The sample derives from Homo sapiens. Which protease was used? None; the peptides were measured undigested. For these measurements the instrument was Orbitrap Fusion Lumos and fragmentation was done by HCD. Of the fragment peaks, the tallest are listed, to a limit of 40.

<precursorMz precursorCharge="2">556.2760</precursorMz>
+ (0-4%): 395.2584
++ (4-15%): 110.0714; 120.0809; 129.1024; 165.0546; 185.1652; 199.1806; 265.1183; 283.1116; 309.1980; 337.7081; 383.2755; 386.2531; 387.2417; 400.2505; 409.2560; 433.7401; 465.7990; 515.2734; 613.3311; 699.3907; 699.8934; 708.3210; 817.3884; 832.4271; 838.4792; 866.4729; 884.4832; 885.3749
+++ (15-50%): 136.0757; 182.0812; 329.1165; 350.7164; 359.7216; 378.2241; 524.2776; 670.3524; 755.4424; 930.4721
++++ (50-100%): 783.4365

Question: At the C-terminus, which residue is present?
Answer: Tyrosine, i.e. Y.

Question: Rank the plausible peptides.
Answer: LLRDDGLM(+15.99)Y
Confidence: confident, 99%

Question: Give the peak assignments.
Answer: 136.0757 is imm(Y), 182.0812 is y1, 199.1806 is a2, 265.1183 is y2-CH4SO, 329.1165 is y2, 383.2755 is b3, 524.2776 is p-CH4SO 2+, 613.3311 is b5, 670.3524 is b6, 755.4424 is a7, 783.4365 is b7, 866.4729 is b8-CH4SO, 885.3749 is y7, 930.4721 is b8